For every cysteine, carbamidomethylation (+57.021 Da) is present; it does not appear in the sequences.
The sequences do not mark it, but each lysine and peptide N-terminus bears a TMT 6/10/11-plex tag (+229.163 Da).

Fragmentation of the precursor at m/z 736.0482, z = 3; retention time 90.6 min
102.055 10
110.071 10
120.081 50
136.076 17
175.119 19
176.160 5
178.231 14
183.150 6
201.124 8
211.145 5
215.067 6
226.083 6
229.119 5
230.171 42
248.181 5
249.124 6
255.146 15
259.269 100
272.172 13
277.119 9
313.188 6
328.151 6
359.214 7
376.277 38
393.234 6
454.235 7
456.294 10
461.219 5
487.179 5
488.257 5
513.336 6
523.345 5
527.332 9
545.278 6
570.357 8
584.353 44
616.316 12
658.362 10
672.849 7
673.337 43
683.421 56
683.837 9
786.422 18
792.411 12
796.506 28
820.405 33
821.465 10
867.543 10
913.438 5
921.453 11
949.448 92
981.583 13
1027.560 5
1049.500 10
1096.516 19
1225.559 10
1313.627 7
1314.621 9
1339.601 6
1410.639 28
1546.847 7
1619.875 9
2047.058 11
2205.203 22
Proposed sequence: EEGAGFEFENAIVGGVVPR
Chance of being right: 0.99
Mods: only the fixed ones; Chemical formula: C96[13C]4H153N24[15N]O31; Calculated mass: 2205.1269 Da; Bond coverage: 16 of 18; Species: Bacillus subtilis; Neutral mass: 2205.123 Da; Order not fixed by the main ion series: G15-V17
Identified fragments:
immonium E	102.055
immonium F	120.081
y1+	175.119
cleaved tag	230.171
internal-FE-CO	249.124
y2-NH3+	255.146
y2+	272.172
internal-FE	277.119
internal-VGGV	313.188
b1+	359.214
b2+	488.257
y5+	527.332
b3+	545.278
y6+	584.353
b4+	616.316
b5+	673.337
y7+	683.421
a6+	792.411
y8+	796.506
b6+	820.405
y9+	867.543
a7+	921.453
b7+	949.448
y10+	981.583
b8+	1096.516
b9+	1225.559
b10+	1339.601
b11+	1410.639

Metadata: The material is from Bacillus subtilis PY79. Sample details: strain: PY79; material: mature spores; extract: high pH reversed-phase peptide fraction; fraction: 2. Digestion enzyme: trypsin. The mass spectrometer used for acquisition was Orbitrap Fusion.